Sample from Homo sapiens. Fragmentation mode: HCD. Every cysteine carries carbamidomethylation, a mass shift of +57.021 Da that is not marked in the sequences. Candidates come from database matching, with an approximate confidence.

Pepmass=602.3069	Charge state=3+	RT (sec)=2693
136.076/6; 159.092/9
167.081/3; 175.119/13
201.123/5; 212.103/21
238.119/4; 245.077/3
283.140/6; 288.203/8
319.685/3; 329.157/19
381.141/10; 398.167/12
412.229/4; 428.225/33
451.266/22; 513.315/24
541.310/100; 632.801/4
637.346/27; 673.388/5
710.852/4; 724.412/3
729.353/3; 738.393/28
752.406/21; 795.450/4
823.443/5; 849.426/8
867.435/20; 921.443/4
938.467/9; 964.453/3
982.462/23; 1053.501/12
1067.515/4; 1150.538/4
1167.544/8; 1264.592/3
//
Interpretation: RGDVLPNADETWYLR [0.99]
Modified residues: none
Calculated mass: 1803.8904 Da
Mass error: +4.7 ppm
Matched intensity: 93%
Bonds covered: 12 of 14
Residues the ladder does not order: R1-D3
Labelled peaks: immonium Y at 136.076 | immonium W at 159.092 | y1 at 175.119 | PN internal at 212.103 | DE internal at 245.077 | PNA internal at 283.140 | y2 at 288.203 | b6++ at 319.685 | b3 at 329.157 | PNAD internal at 398.167 | b8++ at 412.229 | b4 at 428.225 | y3 at 451.266 | a5 at 513.315 | b5 at 541.310 | y10++ at 632.801 | y4 at 637.346 | a7 at 724.412 | y5 at 738.393 | b7 at 752.406 | a8 at 795.450 | b8 at 823.443 | y6-H2O at 849.426 | y6 at 867.435 | b9-NH3 at 921.443 | b9 at 938.467 | y7-H2O at 964.453 | y7 at 982.462 | y8 at 1053.501 | b10 at 1067.515 | y9 at 1167.544 | y10 at 1264.592